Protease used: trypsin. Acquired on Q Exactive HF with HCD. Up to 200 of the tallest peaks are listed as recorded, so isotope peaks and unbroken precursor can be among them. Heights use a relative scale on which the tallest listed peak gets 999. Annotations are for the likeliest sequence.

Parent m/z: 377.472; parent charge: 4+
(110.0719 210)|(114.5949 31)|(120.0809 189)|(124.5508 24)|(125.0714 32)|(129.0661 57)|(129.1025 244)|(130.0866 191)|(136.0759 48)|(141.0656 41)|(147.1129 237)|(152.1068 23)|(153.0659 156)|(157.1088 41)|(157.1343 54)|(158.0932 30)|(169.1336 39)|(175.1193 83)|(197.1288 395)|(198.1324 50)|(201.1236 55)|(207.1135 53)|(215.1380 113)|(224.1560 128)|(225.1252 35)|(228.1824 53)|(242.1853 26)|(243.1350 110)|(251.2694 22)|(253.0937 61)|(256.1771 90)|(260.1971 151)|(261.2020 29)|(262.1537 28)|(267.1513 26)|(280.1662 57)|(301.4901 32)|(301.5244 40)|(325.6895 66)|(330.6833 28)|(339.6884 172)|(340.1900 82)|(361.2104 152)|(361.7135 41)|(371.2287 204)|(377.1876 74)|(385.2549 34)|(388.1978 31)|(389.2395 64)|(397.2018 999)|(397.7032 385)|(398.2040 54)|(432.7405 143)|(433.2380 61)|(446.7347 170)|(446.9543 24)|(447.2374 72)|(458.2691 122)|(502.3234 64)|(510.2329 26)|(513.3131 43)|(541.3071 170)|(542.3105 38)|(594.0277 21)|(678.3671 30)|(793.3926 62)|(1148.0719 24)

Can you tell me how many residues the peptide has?
Residue count: 13.

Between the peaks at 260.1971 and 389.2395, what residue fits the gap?
The gap is 129.0424, which matches glutamate (E), residue mass 129.0426.

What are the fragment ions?
147.11 y1+ +K; 260.20 y2+ +I; 389.24 y3+ +E; 502.32 y4+ +I; 256.18 b2+ +RV; 541.31 b5+ +VGE; 678.37 b6+ +H; 339.69 b6++; 793.39 b7+ +D; 397.20 b7++; 446.73 b8++ +V; 129.10 y1-H2O+; 130.09 y1-NH3+; 242.19 y2-H2O+; 371.23 y3-H2O+; 120.08 b2-NH3++; 262.15 b5-H2O++; 330.68 b6-H2O++; 388.20 b7-H2O++; 228.18 a2+; 513.31 a5+; 215.14 int IE-CO; 225.13 int IE-H2O; 243.14 int IE; 253.09 int HD; 110.07 immonium H; 261.20 y2+ isotope; 340.19 b6++ isotope; 397.70 b7++ isotope; 398.20 b7++ 2nd isotope; 447.24 b8++ isotope; 542.31 b5+ isotope

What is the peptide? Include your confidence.
RVVGEHDVLIEIK
How sure: 99%

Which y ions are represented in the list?
y1, y2, y3 and y4.

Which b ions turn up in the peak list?
b2, b5, b6, b7 and b8.

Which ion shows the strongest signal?
At m/z 397.2018: b7++, corresponding to the first 7 residues (RVVGEHD), charge 2+.